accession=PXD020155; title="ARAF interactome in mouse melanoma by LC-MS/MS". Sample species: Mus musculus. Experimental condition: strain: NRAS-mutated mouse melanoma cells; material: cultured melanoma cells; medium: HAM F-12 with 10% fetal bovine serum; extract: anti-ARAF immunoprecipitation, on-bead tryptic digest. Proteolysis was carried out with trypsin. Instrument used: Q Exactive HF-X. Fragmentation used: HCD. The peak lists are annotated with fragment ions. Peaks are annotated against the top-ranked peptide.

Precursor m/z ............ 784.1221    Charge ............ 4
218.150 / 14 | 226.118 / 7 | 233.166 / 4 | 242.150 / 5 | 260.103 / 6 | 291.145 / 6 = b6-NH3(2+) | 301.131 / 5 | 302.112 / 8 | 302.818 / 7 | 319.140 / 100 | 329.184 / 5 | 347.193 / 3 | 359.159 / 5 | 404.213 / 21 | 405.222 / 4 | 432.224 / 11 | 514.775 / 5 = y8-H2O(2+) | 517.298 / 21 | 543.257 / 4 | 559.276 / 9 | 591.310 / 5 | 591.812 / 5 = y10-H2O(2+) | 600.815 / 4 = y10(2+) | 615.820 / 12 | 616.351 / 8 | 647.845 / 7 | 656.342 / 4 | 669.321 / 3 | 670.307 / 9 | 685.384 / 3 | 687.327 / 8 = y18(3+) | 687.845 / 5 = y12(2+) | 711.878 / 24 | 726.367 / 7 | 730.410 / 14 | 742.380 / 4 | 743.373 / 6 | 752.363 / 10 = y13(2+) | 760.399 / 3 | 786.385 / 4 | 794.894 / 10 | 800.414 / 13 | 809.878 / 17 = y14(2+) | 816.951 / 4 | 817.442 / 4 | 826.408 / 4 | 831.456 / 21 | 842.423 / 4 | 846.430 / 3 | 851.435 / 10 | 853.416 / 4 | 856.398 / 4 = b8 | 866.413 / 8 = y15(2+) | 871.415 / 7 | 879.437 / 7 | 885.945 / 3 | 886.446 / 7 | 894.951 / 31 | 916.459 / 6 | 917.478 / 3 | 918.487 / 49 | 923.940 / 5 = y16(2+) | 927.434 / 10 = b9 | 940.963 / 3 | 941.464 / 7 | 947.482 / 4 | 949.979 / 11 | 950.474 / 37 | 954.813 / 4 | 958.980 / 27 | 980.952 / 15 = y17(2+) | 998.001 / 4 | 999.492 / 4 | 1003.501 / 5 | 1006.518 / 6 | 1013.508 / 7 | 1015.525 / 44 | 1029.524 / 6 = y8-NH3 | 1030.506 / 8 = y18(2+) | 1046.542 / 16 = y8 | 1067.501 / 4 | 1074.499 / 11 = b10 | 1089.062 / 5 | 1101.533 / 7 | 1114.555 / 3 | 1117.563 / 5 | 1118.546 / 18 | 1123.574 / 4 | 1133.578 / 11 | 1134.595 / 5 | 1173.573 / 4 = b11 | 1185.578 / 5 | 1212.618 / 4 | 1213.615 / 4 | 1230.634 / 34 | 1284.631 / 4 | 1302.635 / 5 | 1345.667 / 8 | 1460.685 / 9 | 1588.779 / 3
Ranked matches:
#1 ANNRAAEEAFVNDIDESSPGTEWERVAR, probability 0.90
PTMs: none | Error: +3.1 ppm | Explained intensity: 15% | Source protein: Clathrin light chain (Clta, Q6PFA2) | Location: 159-186 | Taxon: Mus musculus | Observed mass: 3132.459 Da | Residues whose order the peaks leave open: A1-E8, P19-G20, T21-R28
Apparently also in the isolation window: NGFIQSLKDDPSQSTNVLGEAK, 3+, precursor 783.40. Ions: 218.150 -> y2, 319.140 -> b3, 347.193 -> y3, 404.213 -> y4, 432.224 -> b4, 517.298 -> y5, 730.410 -> y7, 760.399 -> b7, 831.456 -> y8, 918.487 -> y9, 1118.546 -> b10, 1133.578 -> y11, 1230.634 -> y12, 1302.635 -> b12, 1345.667 -> y13, 1460.685 -> y14, 1588.779 -> y15